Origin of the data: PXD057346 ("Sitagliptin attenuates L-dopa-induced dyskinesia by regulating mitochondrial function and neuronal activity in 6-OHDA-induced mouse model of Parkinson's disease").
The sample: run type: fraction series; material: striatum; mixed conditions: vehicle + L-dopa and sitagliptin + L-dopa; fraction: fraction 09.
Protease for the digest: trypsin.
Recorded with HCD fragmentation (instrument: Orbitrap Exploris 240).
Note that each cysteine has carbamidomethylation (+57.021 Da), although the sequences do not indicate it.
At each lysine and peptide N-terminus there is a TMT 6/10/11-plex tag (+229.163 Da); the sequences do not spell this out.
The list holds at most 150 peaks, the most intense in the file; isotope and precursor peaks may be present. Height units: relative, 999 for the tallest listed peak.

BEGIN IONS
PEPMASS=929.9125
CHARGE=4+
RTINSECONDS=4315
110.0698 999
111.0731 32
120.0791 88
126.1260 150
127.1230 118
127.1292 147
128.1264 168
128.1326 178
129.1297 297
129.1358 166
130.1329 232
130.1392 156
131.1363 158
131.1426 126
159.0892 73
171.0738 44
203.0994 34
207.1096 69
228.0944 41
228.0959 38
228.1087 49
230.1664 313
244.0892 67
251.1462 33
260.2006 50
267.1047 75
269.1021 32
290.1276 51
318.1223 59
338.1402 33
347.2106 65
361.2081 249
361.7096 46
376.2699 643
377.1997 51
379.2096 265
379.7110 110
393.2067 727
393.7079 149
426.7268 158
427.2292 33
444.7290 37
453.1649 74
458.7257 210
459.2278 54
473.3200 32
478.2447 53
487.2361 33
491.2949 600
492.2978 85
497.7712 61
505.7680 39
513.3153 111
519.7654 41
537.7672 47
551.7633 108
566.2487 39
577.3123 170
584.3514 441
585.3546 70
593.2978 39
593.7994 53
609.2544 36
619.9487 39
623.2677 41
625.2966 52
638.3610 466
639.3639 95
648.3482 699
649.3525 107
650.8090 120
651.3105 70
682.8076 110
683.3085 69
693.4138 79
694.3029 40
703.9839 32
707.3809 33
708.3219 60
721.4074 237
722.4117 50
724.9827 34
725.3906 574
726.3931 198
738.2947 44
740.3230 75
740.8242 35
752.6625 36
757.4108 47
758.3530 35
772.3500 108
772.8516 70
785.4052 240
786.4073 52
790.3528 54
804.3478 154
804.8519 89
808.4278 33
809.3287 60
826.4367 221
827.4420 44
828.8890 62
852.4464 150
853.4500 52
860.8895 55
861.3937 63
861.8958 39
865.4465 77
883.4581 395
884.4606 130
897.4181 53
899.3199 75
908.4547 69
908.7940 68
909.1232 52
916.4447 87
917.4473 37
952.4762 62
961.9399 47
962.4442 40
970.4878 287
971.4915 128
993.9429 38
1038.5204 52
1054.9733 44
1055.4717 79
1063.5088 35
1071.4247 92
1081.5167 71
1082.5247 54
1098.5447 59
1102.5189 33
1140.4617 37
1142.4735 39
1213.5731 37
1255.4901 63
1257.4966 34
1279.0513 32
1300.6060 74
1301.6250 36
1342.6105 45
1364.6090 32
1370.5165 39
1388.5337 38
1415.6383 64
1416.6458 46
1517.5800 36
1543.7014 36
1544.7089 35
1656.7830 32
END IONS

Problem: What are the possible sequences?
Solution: M(ox)TVAHMWFDN(deam)QIHEADTTEDQSGTSFDK (confidence 95%)

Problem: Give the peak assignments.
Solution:
imm. H	110.0698
imm. H M+1	111.0731
imm. F	120.0791
tag reporter	126.1260
tag reporter	127.1230
tag reporter	127.1292
tag reporter	128.1264
tag reporter	128.1326
tag reporter	129.1297
tag reporter	129.1358
tag reporter	130.1329
tag reporter	130.1392
tag reporter	131.1363
tag reporter	131.1426
imm. W	159.0892
TT internal	203.0994
intact tag	230.1664
N(deam)Q internal	244.0892
IH internal	251.1462
HE internal	267.1047
HM internal	269.1021
MW-CO internal	290.1276
MW internal	318.1223
HEA internal	338.1402
y1	376.2699
b1	377.1997
b5^2+	393.2067
b5^2+ M+1	393.7079
HEAD internal	453.1649
b6^2+	458.7257
b6^2+ M+1	459.2278
b2	478.2447
y2	491.2949
y2 M+1	492.2978
b3-CH4SO	513.3153
b7^2+	551.7633
b3	577.3123
b4-CH4SO	584.3514
b4-CH4SO M+1	585.3546
b13^3+	619.9487
b8^2+	625.2966
y3	638.3610
y3 M+1	639.3639
b4	648.3482
b4 M+1	649.3525
b9^2+	682.8076
b9^2+ M+1	683.3085
y17^3+	703.9839
y4-H2O	707.3809
b5-CH4SO	721.4074
b5-CH4SO M+1	722.4117
b16^3+	724.9827
y4	725.3906
y4 M+1	726.3931
b10^2+	740.3230
b10^2+ M+1	740.8242
a5	757.4108
b5	785.4052
b5 M+1	786.4073
b11^2+	804.3478
b11^2+ M+1	804.8519
y5-H2O	808.4278
y5	826.4367
y5 M+1	827.4420
b6-CH4SO	852.4464
b6-CH4SO M+1	853.4500
b12^2+	860.8895
b12^2+ M+1	861.3937
b12^2+ M+2	861.8958
y6-H2O	865.4465
y6	883.4581
y6 M+1	884.4606
b6	916.4447
b6 M+1	917.4473
y7-H2O	952.4762
y7	970.4878
y7 M+1	971.4915
b14^2+	993.9429
b7-CH4SO	1038.5204
y17^2+	1055.4717
y8-NH3	1081.5167
y8-NH3 M+1	1082.5247
y8	1098.5447
b7	1102.5189
y9	1213.5731
b9-CH4SO	1300.6060
y10	1342.6105
b9	1364.6090
b10-CH4SO	1415.6383
b10-CH4SO M+1	1416.6458
b11-CH4SO	1543.7014
b11-CH4SO M+1	1544.7089
b12-CH4SO	1656.7830

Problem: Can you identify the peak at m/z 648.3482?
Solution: The ion at m/z 648.3482 is b4, corresponding to the first 4 residues (MTVA), charge 1+.

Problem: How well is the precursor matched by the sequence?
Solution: Taking 929.9276 as the calculated m/z, the error equals -16.2 ppm.